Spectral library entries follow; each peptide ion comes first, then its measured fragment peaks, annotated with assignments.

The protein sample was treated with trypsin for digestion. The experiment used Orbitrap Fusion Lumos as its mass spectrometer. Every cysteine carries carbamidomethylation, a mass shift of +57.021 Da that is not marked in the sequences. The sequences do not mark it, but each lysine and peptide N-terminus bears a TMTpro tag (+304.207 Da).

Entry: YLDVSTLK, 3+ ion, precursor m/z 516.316
[187.144,0.07] [int(TL-CO)] [215.139,0.01] [int(TL)] [226.810,0.01]
[226.825,0.14] [229.118,0.02] [int(LD)] [232.177,0.02]
[233.180,0.03] [238.155,0.03] [284.124,0.03]
[287.169,0.02] [295.713,0.01] [305.214,0.08] [cleaved tag]
[322.687,0.01] [348.698,0.02] [358.734,0.03]
[388.288,0.03] [432.741,0.01] [440.284,0.04] [a1]
[442.248,0.01] [451.320,0.85] [y1] [461.303,0.01]
[468.278,0.30] [b1] [476.938,0.01] [519.300,0.01]
[553.366,0.01] [a2] [562.346,0.01] [564.404,0.29] [y2]
[581.362,0.18] [b2] [602.859,0.01] [618.380,0.02]
[624.407,0.01] [647.440,0.01] [y3-H2O] [665.451,0.09] [y3]
[695.390,0.01] [696.388,1.00] [b3] [716.462,0.11]
[745.205,0.01] [752.482,0.06] [y4] [760.449,0.01]
[767.462,0.02] [a4] [795.457,0.11] [b4] [864.478,0.13] [b5-H2O]
[882.490,0.05] [b5] [947.515,0.01] [948.523,0.02]
[965.524,0.05] [b6-H2O] [1155.971,0.01]
Assignment confidence: 0.99

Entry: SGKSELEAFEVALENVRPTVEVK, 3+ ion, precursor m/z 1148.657
[226.822,0.33] [232.176,0.10] [233.180,0.10]
[305.214,0.07] [cleaved tag] [388.288,0.03] [392.245,0.08] [b1]
[451.319,0.13] [y1] [550.386,0.07] [y2] [670.387,0.04] [b7++]
[673.409,0.09] [y9++] [679.430,0.03] [y3] [705.906,0.06] [b8++]
[779.442,0.04] [b9++] [794.973,0.03] [829.979,0.04]
[843.960,0.09] [b10++] [853.576,0.03] [a3] [879.526,0.06] [y13++]
[881.569,0.07] [b3] [893.498,0.07] [b11++] [929.014,0.07] [b12++]
[944.048,0.03] [y14++] [976.598,0.12] [y6] [985.555,0.02] [b13++]
[1018.577,0.05] [1047.588,0.06] [1050.080,0.03] [b14++]
[1053.100,0.05] [y16++] [1071.608,0.03] [1089.928,0.02]
[1097.645,0.06] [b5] [1134.650,0.05] [1142.986,0.26] [p-NH3+++]
[1174.659,0.06] [1210.737,0.03] [b6] [1226.169,0.02] [b17-NH3++]
[1234.680,0.06] [b17++] [1239.185,0.03] [1282.200,0.04] [y20++]
[1339.775,0.07] [b7] [1345.810,0.04] [y9] [1410.808,0.03] [b8]
[1447.801,0.05] [b21++] [1448.294,0.13] [b21++ iso1] [1474.861,0.03] [y10]
[1491.309,0.03] [1497.327,0.04] [b22++] [1497.824,0.08] [b22++ iso1]
[1506.835,0.03] [1526.837,0.04] [1570.374,0.03]
[1570.893,0.07] [y11-NH3] [1571.370,0.05] [1587.933,0.05] [y11]
[1597.882,0.04] [1633.908,0.23] [1641.938,0.24] [y12-NH3]
[1642.420,1.00] [1759.055,0.03] [1785.977,0.03] [b11]
[1888.106,0.03] [2100.170,0.03] [2105.188,0.02] [y16]
[2981.628,0.05]
Assignment confidence: 0.99

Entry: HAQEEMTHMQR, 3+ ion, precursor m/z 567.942
[110.071,0.34] [H immonium] [175.119,0.21] [y1] [207.643,0.42]
[221.640,0.57] [b1++] [226.822,0.21] [239.114,0.10] [int(TH)]
[257.159,0.16] [b2++] [265.672,0.40] [269.106,0.09] [int(HM)]
[286.141,0.20] [y4++] [303.177,0.21] [y2] [305.214,0.13] [cleaved tag]
[307.190,0.24] [321.188,0.76] [b3++] [336.666,0.11] [y5++]
[370.154,0.12] [int(MTH)] [371.712,0.17] [385.709,0.53] [b4++]
[414.278,0.33] [a1] [434.217,0.49] [y3] [436.235,0.13]
[441.717,0.16] [b5-NH3++] [442.273,1.00] [b1] [450.230,0.43] [b5++]
[485.314,0.09] [a2] [513.310,0.71] [b2] [515.751,0.05] [b6++]
[554.249,0.10] [y4-NH3] [562.601,0.06] [571.276,0.52] [y4]
[586.748,0.07] [y9-NH3++] [613.375,0.06] [a3] [641.369,0.16] [b3]
[655.299,0.07] [y5-NH3] [672.324,0.62] [y5] [672.396,0.03]
[691.296,0.03] [699.303,0.04] [717.806,0.03]
[740.283,0.03] [742.412,0.04] [a4] [762.832,0.05]
[770.412,0.09] [b4] [771.341,0.08] [786.336,0.05] [y6-NH3]
[803.364,0.52] [y6] [803.452,0.03] [899.458,0.09] [b5]
[914.399,0.08] [y7-H2O] [916.386,0.03] [932.407,0.41] [y7]
[1001.420,0.03] [1030.487,0.04] [b6] [1043.436,0.09] [y8-H2O]
[1061.449,0.40] [y8] [1113.529,0.06] [b7-H2O] [1155.474,0.02]
[1172.492,0.10] [y9-NH3] [1189.513,0.14] [y9] [1225.509,0.05]
[1243.527,0.05] [y10-NH3] [1244.521,0.06] [y10-NH3 iso1] [1260.546,0.16] [y10]
[1261.542,0.20] [y10 iso1]
Assignment confidence: 0.99